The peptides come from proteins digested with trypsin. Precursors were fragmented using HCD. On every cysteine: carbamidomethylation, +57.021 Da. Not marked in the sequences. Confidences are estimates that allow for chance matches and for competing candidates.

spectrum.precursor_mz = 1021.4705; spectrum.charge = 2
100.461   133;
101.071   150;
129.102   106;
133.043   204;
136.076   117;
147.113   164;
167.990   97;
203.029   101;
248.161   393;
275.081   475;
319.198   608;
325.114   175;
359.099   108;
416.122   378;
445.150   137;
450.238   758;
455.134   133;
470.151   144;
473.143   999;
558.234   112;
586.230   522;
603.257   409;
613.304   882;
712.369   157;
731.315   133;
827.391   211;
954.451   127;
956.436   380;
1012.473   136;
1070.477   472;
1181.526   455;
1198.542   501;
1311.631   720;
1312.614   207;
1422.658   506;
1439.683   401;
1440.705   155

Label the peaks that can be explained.
y1 147.113; y2 248.161; y3 319.198; y4 450.238; y5 613.304; y6 712.369; y7 827.391; y8 956.436; y9 1070.477; y10 1198.542; y11 1311.631; y12 1439.683; b6 603.257; b7 731.315; y1-H2O 129.102; y10-NH3 1181.526; y12-NH3 1422.658; b3-NH3 359.099; b4-NH3 416.122; b5-NH3 473.143; b6-NH3 586.230; b9-H2O 954.451; a1 101.071; precursor-H2O 2+ 1012.473; int CGG 275.081; immonium C(cam) 133.043; immonium Y 136.076

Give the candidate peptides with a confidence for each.
QSCGGLQLQNEDVYMATK - 99%

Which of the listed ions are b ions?
b6 and b7.

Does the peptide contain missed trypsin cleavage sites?
Missed sites: 0.

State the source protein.
Mitochondrial 10-formyltetrahydrofolate dehydrogenase (Aldh1l2, Q8K009), residues 387 to 404.

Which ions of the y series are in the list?
y1, y2, y3, y4, y5, y6, y7, y8, y9, y10, y11 and y12.